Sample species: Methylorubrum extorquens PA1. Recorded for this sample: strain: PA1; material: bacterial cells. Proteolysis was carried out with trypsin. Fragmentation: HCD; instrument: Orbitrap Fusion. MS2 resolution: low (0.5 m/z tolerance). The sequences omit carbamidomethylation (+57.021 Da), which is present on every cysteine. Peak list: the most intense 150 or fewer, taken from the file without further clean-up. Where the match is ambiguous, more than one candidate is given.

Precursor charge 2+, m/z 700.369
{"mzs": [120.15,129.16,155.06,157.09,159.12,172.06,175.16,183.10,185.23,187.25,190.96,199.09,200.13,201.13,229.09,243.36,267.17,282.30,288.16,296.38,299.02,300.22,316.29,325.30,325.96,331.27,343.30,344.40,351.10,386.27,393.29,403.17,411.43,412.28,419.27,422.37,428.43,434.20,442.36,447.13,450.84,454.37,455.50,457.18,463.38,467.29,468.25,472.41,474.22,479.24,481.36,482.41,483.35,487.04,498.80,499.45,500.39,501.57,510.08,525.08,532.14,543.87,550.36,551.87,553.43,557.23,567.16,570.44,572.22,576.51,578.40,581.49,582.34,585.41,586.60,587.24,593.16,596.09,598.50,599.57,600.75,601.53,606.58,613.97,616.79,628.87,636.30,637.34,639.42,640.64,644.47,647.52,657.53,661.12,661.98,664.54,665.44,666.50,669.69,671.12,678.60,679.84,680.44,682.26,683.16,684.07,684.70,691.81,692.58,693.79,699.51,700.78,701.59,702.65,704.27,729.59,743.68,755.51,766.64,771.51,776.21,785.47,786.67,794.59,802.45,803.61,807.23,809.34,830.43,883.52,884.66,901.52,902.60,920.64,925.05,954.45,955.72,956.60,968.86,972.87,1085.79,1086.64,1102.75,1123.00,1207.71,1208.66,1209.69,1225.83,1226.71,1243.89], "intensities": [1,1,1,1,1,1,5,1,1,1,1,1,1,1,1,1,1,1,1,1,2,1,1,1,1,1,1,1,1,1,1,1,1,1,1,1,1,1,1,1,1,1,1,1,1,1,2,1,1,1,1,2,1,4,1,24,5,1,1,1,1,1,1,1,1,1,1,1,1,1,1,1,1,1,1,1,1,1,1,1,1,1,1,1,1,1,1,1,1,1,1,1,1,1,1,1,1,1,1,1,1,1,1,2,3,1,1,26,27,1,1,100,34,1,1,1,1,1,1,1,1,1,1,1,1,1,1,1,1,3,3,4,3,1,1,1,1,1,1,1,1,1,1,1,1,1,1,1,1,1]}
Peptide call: QAVEGLTSDPARR
P(correct): 0.99
Mods: none
Molecular formula: C57H98N20O21
Intensity explained: 29%
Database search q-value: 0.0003
Taxon: Methylorubrum extorquens
Observed mass: 1398.723 Da
Ion assignments: y(1)+ 175.16 | y(4)+ 499.45 | y(7)+ 802.45 | y(9)++ 487.04 | b(2)+ 200.13 | b(6)+ 598.50 | b(9)+ 901.52 | b(12)+ 1225.83 | y(1)-H2O+ 157.09 | y(4)-NH3+ 482.41 | y(7)-NH3+ 785.47 | b(3)-NH3+ 282.30 | b(4)-NH3+ 411.43 | b(5)-H2O+ 467.29 | b(5)-NH3+ 468.25 | b(6)-NH3+ 581.49 | b(9)-H2O+ 883.52 | b(9)-NH3+ 884.66 | a(5)+ 457.18 | parent-H2O++ 691.81 | y(4)+ iso1 500.39 | y(7)+ iso1 803.61 | b(9)+ iso1 902.60 | b(12)+ iso1 1226.71